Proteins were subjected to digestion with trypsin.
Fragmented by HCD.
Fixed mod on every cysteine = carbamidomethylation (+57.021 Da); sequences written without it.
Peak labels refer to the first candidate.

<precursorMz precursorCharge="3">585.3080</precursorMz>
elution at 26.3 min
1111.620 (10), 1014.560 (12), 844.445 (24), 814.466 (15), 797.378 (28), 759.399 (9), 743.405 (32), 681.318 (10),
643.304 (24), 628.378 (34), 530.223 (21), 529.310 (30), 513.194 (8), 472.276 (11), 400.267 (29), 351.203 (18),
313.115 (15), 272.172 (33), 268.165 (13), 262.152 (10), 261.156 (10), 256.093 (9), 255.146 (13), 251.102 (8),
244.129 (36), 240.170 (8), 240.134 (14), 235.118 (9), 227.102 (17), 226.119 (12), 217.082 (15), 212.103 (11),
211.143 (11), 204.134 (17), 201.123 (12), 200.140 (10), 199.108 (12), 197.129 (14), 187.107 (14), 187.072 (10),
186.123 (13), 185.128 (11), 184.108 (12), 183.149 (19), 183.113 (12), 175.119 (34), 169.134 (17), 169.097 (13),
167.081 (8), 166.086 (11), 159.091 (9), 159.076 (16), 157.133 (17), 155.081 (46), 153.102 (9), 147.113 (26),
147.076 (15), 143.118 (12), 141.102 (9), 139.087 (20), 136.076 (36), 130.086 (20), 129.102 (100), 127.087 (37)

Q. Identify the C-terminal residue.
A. R, that is, arginine.

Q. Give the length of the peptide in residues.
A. Residue count: 16.

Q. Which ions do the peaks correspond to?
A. 175.12 (y1+ +R), 272.17 (y2+ +P), 400.27 (y3+ +K), 529.31 (y4+ +E), 628.38 (y5+ +V), 743.41 (y6+ +D), 844.45 (y7+ +T), 1014.56 (y9+ +GL), 1111.62 (y10+ +P), 186.12 (b2+ +KG), 530.22 (b5+ +DND), 643.30 (b6+ +L), 797.38 (b8+ +PG), 255.15 (y2-NH3+), 169.10 (b2-NH3+), 513.19 (b5-NH3+), 268.17 (internal LPG)

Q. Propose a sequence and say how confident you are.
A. KGDNDLPGLTDVEKPR
Certainty: confident, 99%